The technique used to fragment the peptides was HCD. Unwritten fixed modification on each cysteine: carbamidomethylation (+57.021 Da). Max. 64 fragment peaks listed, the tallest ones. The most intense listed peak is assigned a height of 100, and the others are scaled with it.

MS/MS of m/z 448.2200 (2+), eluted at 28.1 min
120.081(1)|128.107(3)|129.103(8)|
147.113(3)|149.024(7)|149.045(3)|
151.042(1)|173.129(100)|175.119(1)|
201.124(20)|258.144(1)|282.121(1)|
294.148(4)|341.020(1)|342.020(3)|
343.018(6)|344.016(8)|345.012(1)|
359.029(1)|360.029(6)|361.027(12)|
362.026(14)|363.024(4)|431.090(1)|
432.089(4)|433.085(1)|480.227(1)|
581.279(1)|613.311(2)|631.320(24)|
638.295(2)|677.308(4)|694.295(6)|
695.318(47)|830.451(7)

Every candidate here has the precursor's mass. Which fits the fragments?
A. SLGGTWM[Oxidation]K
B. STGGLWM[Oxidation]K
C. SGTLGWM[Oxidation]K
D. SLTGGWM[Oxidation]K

Answer: A
Matched b and y ions stand at 8 for A, 3 for B, 3 for C and 5 for D.

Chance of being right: 99%
Annotation: 147.11: y(1) +K; 294.15: y(2) +M[Oxidation]; 480.23: y(3) +W; 581.28: y(4) +T; 638.30: y(5) +G; 695.32: y(6) +G; 201.12: b(2) +SL; 258.14: b(3) +G; 129.10: y(1)-H2O; 631.32: y(6)-CH4SO; 677.31: y(6)-H2O; 173.13: a(2)